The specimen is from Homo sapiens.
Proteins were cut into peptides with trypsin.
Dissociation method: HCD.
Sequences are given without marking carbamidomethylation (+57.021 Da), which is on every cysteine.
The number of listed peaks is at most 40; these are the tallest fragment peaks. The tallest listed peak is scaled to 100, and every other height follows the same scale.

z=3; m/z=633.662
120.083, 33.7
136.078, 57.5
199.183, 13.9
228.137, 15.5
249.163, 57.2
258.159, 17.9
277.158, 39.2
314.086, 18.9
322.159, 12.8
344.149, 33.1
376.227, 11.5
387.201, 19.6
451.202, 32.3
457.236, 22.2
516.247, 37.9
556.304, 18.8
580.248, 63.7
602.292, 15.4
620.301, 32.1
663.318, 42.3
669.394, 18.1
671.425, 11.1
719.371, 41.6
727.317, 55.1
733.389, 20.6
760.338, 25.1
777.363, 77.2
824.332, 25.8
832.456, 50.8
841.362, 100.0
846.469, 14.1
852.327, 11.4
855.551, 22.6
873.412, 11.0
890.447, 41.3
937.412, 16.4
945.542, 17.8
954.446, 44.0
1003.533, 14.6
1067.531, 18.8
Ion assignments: 120.083 = Imm-F; 136.078 = Imm-Y; 228.137 = internal-LN; 249.163 = a2; 258.159 = y2-64; 277.158 = b2; 322.159 = y2; 344.149 = internal-VED; 376.227 = b3; 387.201 = y3-64; 451.202 = y3; 457.236 = internal-LVED; 516.247 = y4-64; 580.248 = y4; 602.292 = b5-18; 620.301 = b5; 663.318 = y5-64; 719.371 = b6; 727.317 = y5; 777.363 = y6-64; 824.332 = y6-17; 832.456 = b7; 841.362 = y6; 890.447 = y7-64; 937.412 = y7-17; 945.542 = b8; 954.446 = y7; 1003.533 = y8-64; 1067.531 = y8
Potential peptides:
1) YLVEDVLLLNFEEM(ox)R - 99%
Explained intensity: 85% | Bonds covered: 11 of 14 | Measured neutral mass: 1897.964 Da | Order not shown by the fragments: Y1-L2, E4-D5, M14-R15